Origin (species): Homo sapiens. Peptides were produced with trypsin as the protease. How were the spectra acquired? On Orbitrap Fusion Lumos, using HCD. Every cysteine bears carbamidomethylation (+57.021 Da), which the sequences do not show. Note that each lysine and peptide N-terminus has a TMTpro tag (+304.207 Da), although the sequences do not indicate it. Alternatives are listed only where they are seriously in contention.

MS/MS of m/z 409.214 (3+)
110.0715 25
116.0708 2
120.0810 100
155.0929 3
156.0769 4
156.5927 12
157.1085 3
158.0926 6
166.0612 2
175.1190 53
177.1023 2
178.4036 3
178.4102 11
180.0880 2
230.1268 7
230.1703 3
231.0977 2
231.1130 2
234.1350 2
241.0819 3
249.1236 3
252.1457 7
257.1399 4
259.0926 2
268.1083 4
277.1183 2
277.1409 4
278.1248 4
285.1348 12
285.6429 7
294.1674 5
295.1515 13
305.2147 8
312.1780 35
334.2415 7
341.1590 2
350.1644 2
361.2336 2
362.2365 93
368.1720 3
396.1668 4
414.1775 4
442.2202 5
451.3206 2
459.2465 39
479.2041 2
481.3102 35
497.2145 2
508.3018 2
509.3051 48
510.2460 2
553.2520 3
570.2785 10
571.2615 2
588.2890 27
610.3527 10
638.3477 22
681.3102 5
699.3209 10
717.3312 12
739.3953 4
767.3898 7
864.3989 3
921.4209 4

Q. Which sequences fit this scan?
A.
#1 GFEEFHR (confidence 0.99)

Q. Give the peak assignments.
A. y1 (175.1190), y2 (312.1780), y2^2 (156.5927), y3 (459.2465), y3^2 (230.1268), y4 (588.2890), y5 (717.3312), y6 (864.3989), b1 (362.2365), b2 (509.3051), b3 (638.3477), b4 (767.3898), y1-H2O (157.1085), y1-NH3 (158.0926), y2-H2O (294.1674), y2-NH3 (295.1515), y3-NH3 (442.2202), y4-H2O (570.2785), y4-NH3 (571.2615), y4-H2O^2 (285.6429), y5-H2O (699.3209), y5-H2O^2 (350.1644), a1 (334.2415), a2 (481.3102), a3 (610.3527), a4 (739.3953), int. EE-CO (231.0977), int. EE-H2O (241.0819), int. FE-CO (249.1236), int. FH-CO (257.1399), int. EE (259.0926), int. FE (277.1183), int. FH (285.1348), int. EFH-H2O (396.1668), int. EFH (414.1775), immonium H (110.0715), immonium F (120.0810), cleaved tag (305.2147)